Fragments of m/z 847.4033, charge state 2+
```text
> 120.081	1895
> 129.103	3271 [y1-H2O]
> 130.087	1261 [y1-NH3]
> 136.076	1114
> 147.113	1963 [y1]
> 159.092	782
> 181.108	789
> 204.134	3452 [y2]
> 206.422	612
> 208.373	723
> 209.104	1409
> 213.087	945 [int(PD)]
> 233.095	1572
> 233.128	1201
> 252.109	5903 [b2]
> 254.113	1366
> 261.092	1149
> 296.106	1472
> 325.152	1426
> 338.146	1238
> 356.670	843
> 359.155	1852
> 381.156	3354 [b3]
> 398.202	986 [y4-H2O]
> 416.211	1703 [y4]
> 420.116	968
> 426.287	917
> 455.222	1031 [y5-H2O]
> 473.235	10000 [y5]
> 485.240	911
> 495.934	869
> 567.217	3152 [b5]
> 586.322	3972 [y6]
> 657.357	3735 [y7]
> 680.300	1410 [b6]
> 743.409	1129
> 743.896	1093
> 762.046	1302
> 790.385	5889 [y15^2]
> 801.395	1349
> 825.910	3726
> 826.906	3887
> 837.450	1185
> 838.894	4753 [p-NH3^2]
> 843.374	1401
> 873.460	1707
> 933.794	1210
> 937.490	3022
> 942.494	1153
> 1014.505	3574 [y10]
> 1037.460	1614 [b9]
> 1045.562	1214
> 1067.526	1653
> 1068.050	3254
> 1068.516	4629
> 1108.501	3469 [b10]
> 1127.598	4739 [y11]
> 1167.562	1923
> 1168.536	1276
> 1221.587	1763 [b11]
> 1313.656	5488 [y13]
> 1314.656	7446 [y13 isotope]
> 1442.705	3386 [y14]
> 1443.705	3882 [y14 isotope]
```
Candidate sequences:
  (carb)-AHEGEIEDLALGPDGK (very high, 99%)
Theoretical neutral mass: 1692.7955 Da
Bonds covered: 11 of 15
Protein match: Guanine nucleotide-exchange factor SEC12 (PREB, Q9HCU5)
Position in protein: 194-209
Protein's organism: Homo sapiens
Neutral mass: 1692.792 Da

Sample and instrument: Sampled organism(s): Homo sapiens. The sample: strain: U2OS; treatment: untreated; time: 0 h; extract: His10-SUMO-2 conjugate purification (denaturing). Digestion enzyme: trypsin. The fragments were produced by HCD.